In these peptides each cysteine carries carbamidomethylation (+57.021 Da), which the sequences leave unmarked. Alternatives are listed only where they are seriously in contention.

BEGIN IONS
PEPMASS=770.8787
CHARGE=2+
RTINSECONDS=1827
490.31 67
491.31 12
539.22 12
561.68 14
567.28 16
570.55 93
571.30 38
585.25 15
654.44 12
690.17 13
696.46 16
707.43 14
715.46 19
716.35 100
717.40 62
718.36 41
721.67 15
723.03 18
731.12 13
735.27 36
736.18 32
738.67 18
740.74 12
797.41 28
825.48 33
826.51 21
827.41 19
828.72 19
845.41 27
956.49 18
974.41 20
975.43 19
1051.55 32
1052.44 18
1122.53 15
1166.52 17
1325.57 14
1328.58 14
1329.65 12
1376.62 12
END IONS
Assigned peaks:
y6	716.35
y4	490.31
b7	825.48
b9	1051.55
a7	797.41
y7	845.41
b7 isotope	826.51
y8	974.41
b9 isotope	1052.44
y8-H2O	956.49
b6	696.46
b5	567.28
y12^2+	721.67
b10	1122.53
y11-NH3	1325.57
y4 isotope	491.31
Possible peptides:
  VVSDR[Label:13C(6)15N(4)]EEPEAAYR[Label:13C(6)15N(4)], probability 0.99
Modified residues: a heavy SILAC label on R5 and a heavy SILAC label on R13; Elemental formula: C52[13C]12H101N11[15N]8O24; Calculated monoisotopic mass: 1539.7432 Da; Error: -0.2 ppm; Intensity explained: 44%; Bond coverage: 6 of 12; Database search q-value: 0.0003; Protein: Chondroitin sulfate proteoglycan 4 (CSPG4, Q6UVK1); Protein positions: 1968-1980; Organism: Homo sapiens; Neutral mass: 1539.743 Da; Order not shown by the fragments: V2-R5, P8-E9, A11-R13

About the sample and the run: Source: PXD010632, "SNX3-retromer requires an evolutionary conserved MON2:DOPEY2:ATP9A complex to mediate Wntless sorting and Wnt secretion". Derived from Homo sapiens. Experimental condition: strain: RPE-1; material: cell lysate; extract: GFP nanotrap immunoprecipitation; silac channels: GFP (light), GFP-SNX3 (medium), GFP-SNX12 (heavy). Proteins were subjected to digestion with trypsin. Spectra from LTQ Orbitrap Velos, fragmentation method CID. The fragment scans are low resolution (about ±0.5 m/z).